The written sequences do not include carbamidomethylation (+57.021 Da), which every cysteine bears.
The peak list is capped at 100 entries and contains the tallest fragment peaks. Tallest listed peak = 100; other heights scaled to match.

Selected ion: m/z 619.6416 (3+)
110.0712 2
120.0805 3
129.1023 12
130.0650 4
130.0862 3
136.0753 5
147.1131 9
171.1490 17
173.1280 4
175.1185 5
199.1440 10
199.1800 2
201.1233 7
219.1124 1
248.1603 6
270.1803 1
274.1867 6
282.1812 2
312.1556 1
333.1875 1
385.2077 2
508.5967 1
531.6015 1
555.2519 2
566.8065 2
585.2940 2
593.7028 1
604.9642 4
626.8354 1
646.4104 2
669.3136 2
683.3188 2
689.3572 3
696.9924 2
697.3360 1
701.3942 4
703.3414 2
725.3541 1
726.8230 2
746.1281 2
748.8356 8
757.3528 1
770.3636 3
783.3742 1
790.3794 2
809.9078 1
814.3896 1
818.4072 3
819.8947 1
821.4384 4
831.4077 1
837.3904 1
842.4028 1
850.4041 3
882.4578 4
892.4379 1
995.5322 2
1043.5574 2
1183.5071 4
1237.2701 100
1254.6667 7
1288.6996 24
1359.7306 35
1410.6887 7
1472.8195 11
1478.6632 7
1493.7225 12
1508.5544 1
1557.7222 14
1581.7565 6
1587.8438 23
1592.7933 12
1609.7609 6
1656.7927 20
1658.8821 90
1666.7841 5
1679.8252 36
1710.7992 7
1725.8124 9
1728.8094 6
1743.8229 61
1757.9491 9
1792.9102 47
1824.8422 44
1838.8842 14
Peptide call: ISVM[Oxidation]GGEQAANVLATITK with a calcium ion in place of two protons (+37.947 Da) (unlocalised)
Probability: 0.35
Next best: anything else (confidence 0.65)
Neutral mass: 1855.903 Da
Matched peaks: y17 1743.8229; y17-CH4SO 1679.8252; y16 1656.7927; y15 1557.7222; y16-CH4SO 1592.7933; y1-H2O 129.1023; y15-CH4SO 1493.7225; y17-H2O 1725.8124; y1 147.1131; b17 1710.7992; b2 201.1233; b15-H2O 1478.6632; y14 1410.6887; b16 1609.7609; y2 248.1603; a16 1581.7565; a2 173.1280; y15-H2O^2+ 770.3636; y1-NH3 130.0862; b3-H2O 282.1812; y6 646.4104; y16-H2O^2+ 819.8947; y14-NH3^2+ 697.3360

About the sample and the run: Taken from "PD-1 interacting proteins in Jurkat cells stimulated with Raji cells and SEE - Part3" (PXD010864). Derived from Homo sapiens. Peptides were generated by digestion with trypsin. The experiment used Orbitrap Fusion Lumos as its mass spectrometer. The software merged each recognised isotope cluster into one peak at charge 1.